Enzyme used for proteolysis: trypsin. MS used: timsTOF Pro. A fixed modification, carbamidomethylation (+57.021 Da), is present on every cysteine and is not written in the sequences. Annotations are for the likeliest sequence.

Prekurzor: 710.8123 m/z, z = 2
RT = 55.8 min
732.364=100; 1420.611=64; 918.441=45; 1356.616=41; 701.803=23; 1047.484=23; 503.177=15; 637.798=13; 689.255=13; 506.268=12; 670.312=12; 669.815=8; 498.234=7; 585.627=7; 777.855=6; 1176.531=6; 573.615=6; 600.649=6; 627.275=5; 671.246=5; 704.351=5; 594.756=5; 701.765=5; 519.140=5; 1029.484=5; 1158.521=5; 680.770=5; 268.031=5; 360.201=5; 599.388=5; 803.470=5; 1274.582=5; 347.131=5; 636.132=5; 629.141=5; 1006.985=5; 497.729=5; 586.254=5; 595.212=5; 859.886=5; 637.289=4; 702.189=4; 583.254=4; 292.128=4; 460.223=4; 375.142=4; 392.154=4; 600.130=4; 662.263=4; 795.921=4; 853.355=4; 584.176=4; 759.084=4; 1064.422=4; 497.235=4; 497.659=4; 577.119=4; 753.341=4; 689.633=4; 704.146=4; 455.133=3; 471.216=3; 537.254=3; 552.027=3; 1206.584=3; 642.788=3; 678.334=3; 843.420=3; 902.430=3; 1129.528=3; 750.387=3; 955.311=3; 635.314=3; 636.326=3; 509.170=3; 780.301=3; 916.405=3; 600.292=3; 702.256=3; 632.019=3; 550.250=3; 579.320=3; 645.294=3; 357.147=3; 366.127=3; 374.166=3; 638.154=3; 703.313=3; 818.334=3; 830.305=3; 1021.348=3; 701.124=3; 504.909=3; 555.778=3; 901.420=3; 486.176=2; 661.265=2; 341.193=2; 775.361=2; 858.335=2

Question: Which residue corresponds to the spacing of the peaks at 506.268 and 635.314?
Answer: The observed gap, 129.046, agrees with the residue mass of glutamate (E), 129.043.

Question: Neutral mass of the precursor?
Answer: From (m/z − 1.00728) × 2 we get 1419.610 Da.

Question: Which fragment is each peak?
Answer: 506.268 is y4, 635.314 is y5, 732.364 is y6, 918.441 is y7, 1047.484 is y8, 1176.531 is y9, 637.289 is y10^2, 503.177 is b4, 689.255 is b5, 341.193 is y3-H2O, 901.420 is y7-NH3, 1158.521 is y9-H2O, 671.246 is b5-H2O, 661.265 is a5, 701.803 is precursor-H2O^2, 1420.611 is precursor, 374.166 is internal-PEF

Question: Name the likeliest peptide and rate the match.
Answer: M(+15.99)PEEWPEFPSR
How sure: 99%

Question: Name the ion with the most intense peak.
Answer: Ion: y6. m/z: 732.364. Corresponds to the last 6 residues (PEFPSR), charge 1+.

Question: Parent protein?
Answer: Carboxylic ester hydrolase (LOC113061755, A0A6P6LR33, Carassius auratus), residues 554 to 564 (shared; other genes: 1).

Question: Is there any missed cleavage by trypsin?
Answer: Missed sites: 0.

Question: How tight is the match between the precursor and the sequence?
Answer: Calc. m/z 710.8137, error -2.0 ppm.